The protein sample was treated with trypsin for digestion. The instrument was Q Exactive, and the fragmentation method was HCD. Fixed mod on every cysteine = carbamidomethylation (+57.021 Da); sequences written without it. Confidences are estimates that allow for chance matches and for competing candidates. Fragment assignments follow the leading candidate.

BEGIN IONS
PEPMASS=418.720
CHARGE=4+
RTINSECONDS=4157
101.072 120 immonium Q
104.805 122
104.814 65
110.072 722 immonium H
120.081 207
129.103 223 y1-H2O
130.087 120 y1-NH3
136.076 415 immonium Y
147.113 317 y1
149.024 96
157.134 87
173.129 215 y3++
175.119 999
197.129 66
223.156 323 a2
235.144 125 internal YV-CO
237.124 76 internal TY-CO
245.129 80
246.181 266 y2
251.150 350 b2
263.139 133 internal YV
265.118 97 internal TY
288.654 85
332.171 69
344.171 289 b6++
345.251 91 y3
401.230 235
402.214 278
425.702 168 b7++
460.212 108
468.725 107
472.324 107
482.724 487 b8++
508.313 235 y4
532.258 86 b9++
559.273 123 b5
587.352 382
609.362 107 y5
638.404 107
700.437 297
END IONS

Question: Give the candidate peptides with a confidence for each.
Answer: HLGNHQYNVTYVVK, secure

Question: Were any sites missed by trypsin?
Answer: There are none.

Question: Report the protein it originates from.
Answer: Filamin B (FLNB, A0A1D5NYG3, Gallus gallus), residues 2613 to 2626.